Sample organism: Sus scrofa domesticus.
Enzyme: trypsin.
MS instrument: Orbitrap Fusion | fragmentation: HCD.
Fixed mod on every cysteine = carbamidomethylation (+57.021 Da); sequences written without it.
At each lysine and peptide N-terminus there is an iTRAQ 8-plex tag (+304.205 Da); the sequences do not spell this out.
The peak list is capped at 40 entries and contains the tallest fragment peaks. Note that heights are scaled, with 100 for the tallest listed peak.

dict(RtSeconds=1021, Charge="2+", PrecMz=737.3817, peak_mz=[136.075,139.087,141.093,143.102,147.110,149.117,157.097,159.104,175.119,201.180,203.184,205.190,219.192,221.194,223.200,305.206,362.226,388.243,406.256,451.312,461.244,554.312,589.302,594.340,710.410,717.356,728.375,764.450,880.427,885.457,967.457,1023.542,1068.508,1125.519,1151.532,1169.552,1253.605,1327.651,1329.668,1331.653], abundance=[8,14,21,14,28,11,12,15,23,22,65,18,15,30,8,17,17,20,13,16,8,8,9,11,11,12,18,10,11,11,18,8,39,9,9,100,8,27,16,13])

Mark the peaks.
ion	m/z
y1	175.119
y4	461.244
y5	589.302
y6	717.356
y7	880.427
y8	967.457
y9	1068.508
b1	406.256
b3	594.340
b5	885.457
prec-H2O++	728.375
imm Y	136.075

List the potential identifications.
TTSYQQQASR
Confidence: 99%